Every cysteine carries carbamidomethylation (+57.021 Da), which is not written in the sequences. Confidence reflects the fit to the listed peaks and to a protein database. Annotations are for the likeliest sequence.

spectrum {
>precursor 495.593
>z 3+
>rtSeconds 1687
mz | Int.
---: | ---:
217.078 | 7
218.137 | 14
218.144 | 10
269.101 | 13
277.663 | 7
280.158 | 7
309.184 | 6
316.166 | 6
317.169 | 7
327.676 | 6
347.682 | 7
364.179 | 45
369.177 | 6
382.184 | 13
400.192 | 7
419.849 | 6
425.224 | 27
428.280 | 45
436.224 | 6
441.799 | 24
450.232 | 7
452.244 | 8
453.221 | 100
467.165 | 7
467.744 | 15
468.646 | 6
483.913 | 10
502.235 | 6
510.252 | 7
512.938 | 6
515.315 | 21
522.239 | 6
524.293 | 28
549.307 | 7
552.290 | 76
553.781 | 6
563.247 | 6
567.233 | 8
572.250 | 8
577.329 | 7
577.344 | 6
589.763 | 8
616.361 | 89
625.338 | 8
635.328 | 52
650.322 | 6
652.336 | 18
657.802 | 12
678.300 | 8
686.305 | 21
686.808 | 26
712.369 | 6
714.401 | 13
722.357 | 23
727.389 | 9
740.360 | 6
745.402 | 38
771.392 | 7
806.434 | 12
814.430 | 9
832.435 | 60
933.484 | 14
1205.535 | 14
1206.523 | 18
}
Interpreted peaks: 218.144 -> y2 +AK | 428.280 -> y4 +PL | 515.315 -> y5 +S | 616.361 -> y6 +T | 745.402 -> y7 +E | 832.435 -> y8 +S | 933.484 -> y9 +T | 269.101 -> b2 +HM | 382.184 -> b3 +L | 453.221 -> b4 +A | 552.290 -> b5 +V | 740.360 -> b7 +TS | 727.389 -> y7-H2O | 814.430 -> y8-H2O | 364.179 -> b3-H2O | 635.328 -> b6-H2O | 722.357 -> b7-H2O | 524.293 -> a5 | 712.369 -> a7 | 217.078 -> internal SE | 316.166 -> internal MLA
Proposed peptides:
  HMLAVTSETSPLAK (50%)
  HMIAVTSETSPLAK (50%)
Leucine and isoleucine cannot be told apart here.
Observed mass: 1483.757 Da

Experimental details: Enzyme used for proteolysis: trypsin.